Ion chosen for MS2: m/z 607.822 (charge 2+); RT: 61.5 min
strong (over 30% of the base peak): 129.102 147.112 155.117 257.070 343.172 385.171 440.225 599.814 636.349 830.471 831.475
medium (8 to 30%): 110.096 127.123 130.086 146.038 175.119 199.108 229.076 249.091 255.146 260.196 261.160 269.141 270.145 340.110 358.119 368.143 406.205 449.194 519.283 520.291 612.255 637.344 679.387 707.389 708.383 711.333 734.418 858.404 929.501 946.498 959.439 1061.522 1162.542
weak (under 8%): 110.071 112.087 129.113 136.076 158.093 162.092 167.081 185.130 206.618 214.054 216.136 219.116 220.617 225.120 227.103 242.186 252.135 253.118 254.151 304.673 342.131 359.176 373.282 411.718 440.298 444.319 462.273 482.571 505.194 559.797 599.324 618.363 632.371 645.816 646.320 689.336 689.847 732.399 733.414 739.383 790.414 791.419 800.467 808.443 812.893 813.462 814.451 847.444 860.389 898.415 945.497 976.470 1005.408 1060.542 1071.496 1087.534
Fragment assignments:
immonium R-NH3	112.087
a1	127.123
immonium R	129.113
b1	155.117
y1-NH3	158.093
y1	175.119
b2-H2O	252.135
b2-NH3	253.118
b2	270.145
b3-NH3	368.143
b3	385.171
y4	406.205
b8-NH3 2+	440.225
y5	519.283
y6	632.371
y7	733.414
b7-H2O	791.419
y8	830.471
y9	945.497
Call: (+26)-KDDPTLLSSGR, probability 60%
Precursor neutral mass: 1213.629 Da

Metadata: The sample was digested using trypsin. Fragmentation was carried out by HCD.